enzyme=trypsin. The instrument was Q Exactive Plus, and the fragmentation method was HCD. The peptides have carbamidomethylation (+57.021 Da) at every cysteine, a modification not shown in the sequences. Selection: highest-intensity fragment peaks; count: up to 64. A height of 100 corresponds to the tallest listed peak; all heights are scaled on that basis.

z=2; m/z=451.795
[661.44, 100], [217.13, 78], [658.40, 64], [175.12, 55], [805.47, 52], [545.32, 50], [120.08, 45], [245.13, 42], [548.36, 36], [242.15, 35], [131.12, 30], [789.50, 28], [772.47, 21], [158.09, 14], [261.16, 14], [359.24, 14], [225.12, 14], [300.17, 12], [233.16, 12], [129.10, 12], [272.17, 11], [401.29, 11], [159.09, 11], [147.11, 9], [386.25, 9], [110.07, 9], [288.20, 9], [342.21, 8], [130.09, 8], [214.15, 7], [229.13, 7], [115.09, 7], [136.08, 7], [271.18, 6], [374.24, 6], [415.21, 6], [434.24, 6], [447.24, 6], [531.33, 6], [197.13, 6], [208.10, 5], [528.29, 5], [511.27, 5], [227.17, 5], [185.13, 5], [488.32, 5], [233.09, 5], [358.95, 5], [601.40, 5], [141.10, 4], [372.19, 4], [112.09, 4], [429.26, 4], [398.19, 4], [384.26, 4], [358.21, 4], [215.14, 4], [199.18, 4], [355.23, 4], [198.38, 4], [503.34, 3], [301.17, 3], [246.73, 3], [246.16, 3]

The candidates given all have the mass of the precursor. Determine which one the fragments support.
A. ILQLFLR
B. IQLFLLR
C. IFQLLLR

The answer is IQLFLLR, option B.

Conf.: very high
Fragment assignments:
m/z 112.09: immonium R-NH3
m/z 120.08: immonium F
m/z 158.09: y_1-NH3
m/z 175.12: y_1
m/z 199.18: int LL-CO
m/z 214.15: a_2
m/z 225.12: b_2-NH3
m/z 227.17: int LL
m/z 233.16: int LF-CO
m/z 242.15: b_2
m/z 261.16: int LF
m/z 271.18: y_2-NH3
m/z 288.20: y_2
m/z 355.23: b_3
m/z 374.24: int LFL
m/z 384.26: y_3-NH3
m/z 401.29: y_3
m/z 531.33: y_4-NH3
m/z 548.36: y_4
m/z 661.44: y_5
m/z 772.47: y_6-NH3
m/z 789.50: y_6